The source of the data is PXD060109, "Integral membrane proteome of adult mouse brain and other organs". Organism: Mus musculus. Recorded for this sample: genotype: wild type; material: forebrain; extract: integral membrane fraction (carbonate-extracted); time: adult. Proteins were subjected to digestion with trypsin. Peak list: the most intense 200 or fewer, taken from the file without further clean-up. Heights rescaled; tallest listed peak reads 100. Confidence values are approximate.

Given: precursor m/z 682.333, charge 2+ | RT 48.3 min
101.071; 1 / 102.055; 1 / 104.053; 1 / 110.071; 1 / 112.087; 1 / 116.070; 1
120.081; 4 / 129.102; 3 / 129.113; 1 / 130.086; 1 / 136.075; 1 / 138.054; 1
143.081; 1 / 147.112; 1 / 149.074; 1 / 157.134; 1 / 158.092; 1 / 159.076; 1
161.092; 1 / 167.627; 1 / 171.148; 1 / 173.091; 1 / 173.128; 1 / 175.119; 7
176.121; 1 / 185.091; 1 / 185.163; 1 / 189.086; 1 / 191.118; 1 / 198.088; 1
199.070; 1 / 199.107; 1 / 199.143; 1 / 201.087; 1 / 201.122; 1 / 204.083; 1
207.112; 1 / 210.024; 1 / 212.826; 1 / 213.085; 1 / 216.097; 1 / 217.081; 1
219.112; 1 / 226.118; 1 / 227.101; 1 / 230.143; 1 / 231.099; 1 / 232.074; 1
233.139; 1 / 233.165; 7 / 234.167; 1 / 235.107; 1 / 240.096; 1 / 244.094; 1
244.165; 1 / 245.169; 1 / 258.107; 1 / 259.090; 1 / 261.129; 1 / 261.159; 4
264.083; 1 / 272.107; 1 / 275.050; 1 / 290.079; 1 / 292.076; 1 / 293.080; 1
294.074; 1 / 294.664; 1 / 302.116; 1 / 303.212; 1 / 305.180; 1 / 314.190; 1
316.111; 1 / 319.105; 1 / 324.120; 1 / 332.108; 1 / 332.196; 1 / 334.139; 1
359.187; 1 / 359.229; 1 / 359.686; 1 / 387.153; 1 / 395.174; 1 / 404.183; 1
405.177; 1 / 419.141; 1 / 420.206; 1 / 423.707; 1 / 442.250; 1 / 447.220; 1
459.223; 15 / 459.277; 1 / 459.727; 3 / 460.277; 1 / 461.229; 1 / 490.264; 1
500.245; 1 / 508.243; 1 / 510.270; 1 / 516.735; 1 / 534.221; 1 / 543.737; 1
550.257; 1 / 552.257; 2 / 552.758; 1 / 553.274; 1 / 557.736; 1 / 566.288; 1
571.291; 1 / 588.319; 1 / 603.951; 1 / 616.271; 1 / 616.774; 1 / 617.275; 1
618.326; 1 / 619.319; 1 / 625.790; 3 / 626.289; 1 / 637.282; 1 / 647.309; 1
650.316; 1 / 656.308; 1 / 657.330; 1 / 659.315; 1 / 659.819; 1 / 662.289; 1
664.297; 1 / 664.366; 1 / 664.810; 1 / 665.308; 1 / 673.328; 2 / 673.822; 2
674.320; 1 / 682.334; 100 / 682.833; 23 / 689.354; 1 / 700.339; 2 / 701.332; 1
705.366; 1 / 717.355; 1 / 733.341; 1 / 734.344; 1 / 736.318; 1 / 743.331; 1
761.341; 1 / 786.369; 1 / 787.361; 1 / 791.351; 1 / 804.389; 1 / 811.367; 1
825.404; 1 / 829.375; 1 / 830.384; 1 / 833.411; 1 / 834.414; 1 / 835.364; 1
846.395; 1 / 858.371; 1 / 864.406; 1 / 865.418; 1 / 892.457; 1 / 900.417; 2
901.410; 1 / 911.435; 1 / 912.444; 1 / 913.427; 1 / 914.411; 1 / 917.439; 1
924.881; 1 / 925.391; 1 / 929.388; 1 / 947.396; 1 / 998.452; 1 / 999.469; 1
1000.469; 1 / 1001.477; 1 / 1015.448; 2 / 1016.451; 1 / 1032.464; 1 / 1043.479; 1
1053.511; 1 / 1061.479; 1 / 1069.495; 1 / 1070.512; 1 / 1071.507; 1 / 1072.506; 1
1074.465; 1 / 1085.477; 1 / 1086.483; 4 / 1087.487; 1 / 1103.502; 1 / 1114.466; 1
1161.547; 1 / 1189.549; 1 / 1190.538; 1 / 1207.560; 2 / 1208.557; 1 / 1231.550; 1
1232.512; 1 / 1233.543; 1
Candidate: LFADAEEEQRR
Estimated probability: 0.98
Elemental formula: C57H90N18O21 | Calculated mass: 1362.6528 Da | Matched intensity: 77% | Protein match: Vesicle-fusing ATPase (Nsf, P46460) | Organism: Mus musculus
Fragment assignments:
175.119 y1
459.277 y3
588.319 y4
717.355 y5
359.187 y5^2+
846.395 y6
423.707 y6^2+
917.439 y7
459.223 y7^2+
1032.464 y8
516.735 y8^2+
1103.502 y9
552.257 y9^2+
625.790 y10^2+
261.159 b2
332.196 b3
447.220 b4
647.309 b6
1189.549 b10
158.092 y1-NH3
442.250 y3-NH3
571.291 y4-NH3
700.339 y5-NH3
829.375 y6-NH3
900.417 y7-NH3
1085.477 y9-H2O
1086.483 y9-NH3
543.737 y9-NH3^2+
1233.543 y10-NH3
616.774 y10-H2O^2+
314.190 b3-H2O
500.245 b5-H2O
1015.448 b9-H2O
233.165 a2
1161.547 a10
673.328 parent-H2O^2+
673.822 parent-NH3^2+
682.334 parent^2+
173.091 int(AE-CO)
191.118 int(FA-CO)
201.087 int(AE)
219.112 int(FA)
231.099 int(EE-CO)
240.096 int(EQ-H2O)
258.107 int(EQ)
259.090 int(EE)
316.111 int(DAE)
334.139 int(FAD)
405.177 int(FADA)
101.071 imm(Q)
102.055 imm(E)
112.087 imm(R-NH3)
120.081 imm(F)
129.113 imm(R)
176.121 y1 M+1
234.167 a2 M+1
359.686 y5^2+ M+1
459.727 y7^2+ M+1
460.277 y3 M+1
552.758 y9^2+ M+1
617.275 y10-H2O^2+ M+1
626.289 y10^2+ M+1
674.320 parent-NH3^2+ M+1
682.833 parent^2+ M+1
830.384 y6-NH3 M+1
1016.451 b9-H2O M+1
1087.487 y9-NH3 M+1